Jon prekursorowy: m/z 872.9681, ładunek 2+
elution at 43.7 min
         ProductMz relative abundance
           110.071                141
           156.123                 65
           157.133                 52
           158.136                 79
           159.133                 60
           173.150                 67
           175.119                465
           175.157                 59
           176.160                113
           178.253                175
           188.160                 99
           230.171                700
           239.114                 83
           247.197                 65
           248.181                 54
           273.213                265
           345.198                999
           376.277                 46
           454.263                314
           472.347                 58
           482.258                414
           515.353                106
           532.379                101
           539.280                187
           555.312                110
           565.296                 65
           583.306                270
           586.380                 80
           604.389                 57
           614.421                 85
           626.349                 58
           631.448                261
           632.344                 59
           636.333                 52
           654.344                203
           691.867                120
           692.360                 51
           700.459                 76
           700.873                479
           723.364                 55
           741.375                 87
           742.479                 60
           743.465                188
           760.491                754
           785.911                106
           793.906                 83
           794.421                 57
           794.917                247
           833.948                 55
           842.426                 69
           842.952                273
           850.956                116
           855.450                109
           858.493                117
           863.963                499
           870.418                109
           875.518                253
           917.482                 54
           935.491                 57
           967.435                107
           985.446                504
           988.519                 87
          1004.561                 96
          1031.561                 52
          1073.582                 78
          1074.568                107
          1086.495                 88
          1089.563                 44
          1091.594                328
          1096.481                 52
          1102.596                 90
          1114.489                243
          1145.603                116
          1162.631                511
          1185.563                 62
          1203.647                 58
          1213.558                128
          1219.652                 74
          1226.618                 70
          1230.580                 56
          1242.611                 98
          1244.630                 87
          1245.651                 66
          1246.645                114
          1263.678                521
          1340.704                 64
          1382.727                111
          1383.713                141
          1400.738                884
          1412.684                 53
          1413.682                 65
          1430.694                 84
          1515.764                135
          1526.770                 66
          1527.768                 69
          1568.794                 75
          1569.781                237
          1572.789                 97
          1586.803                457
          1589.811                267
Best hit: (tmt)-DHTASEDEVK(tmt)R (firm)
PTMs: a TMT 6/10/11-plex tag on the N-terminus and a TMT 6/10/11-plex tag on K10
Calculated monoisotopic mass: 1743.9157 Da
Precursor error: +3.4 ppm
Matched intensity: 70%
Protein match: Ribosome-recycling factor (frr, B8FRG2)
Residues the ladder does not order: none
Fragment assignments:
110.071: imm. H
175.119: y1
230.171: tag ion
239.114: internal HT
345.198: b1
454.263: a2
482.258: b2
515.353: y2-NH3
532.379: y2
555.312: a3
565.296: b3-H2O
583.306: b3
586.380: internal EVK(tmt)
614.421: y3-NH3
626.349: a4
631.448: y3
632.344: y9(2+)
636.333: b4-H2O
654.344: b4
691.867: y10-H2O(2+)
692.360: y10-NH3(2+)
700.873: y10(2+)
723.364: b5-H2O
741.375: b5
742.479: y4-H2O
743.465: y4-NH3
760.491: y4
785.911: b10(2+)
842.426: a6
858.493: y5-NH3
863.963: precursor-H2O(2+)
870.418: b6
875.518: y5
967.435: b7-H2O
985.446: b7
1004.561: y6
1073.582: y7-H2O
1074.568: y7-NH3
1086.495: a8
1091.594: y7
1096.481: b8-H2O
1114.489: b8
1145.603: y8-NH3
1162.631: y8
1185.563: a9
1213.558: b9
1246.645: y9-NH3
1263.678: y9
1382.727: y10-H2O
1383.713: y10-NH3
1400.738: y10

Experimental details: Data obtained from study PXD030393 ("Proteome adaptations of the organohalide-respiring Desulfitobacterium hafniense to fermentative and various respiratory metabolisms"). Source species: Desulfitobacterium hafniense DCB-2. Recorded for this sample: strain: DCB-2; material: cells; extract: OFF-Gel peptide fraction; fraction: 03. Peptides were generated by digestion with trypsin. Fragmentation was carried out by HCD, with Orbitrap Fusion Lumos as the instrument.